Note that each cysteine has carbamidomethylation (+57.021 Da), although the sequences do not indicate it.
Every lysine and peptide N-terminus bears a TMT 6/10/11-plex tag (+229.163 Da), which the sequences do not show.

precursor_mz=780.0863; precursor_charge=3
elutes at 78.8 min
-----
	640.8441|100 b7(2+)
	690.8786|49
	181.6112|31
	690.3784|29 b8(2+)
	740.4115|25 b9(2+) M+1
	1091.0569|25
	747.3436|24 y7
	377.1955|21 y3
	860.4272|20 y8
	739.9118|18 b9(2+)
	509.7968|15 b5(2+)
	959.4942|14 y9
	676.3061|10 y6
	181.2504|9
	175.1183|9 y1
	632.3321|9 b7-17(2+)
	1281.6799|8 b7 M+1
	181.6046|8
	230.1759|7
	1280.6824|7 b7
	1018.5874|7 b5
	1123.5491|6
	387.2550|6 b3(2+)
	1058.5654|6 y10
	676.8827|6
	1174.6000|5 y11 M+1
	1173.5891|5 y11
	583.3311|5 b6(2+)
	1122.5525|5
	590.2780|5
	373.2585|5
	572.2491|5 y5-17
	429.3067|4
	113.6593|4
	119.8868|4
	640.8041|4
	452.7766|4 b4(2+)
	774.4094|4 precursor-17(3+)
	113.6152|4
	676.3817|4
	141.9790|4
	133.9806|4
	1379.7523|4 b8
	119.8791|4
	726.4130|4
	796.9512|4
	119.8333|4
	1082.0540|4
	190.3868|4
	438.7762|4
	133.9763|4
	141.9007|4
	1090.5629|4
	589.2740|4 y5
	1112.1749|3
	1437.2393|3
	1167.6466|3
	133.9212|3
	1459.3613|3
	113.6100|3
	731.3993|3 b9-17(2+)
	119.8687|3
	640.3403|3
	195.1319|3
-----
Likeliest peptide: KGEMNFDVVIASPDAMR
Posterior probability: 99%
Modified residues: only the fixed ones
Formula: C96[13C]8H170N24[15N]2O30S2
Precursor mass error: +6.2 ppm
Intensity explained: 59%
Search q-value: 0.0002
Protein's organism: Escherichia coli

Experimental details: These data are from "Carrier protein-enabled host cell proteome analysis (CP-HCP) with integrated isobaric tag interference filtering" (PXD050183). Source organism: Escherichia coli. Experimental condition: strain: DH5-alpha; material: cell lysate digest; medium: LB broth. The enzyme used for digestion was trypsin. The peptide ions were fragmented by HCD; the mass spectrometer was Orbitrap Fusion.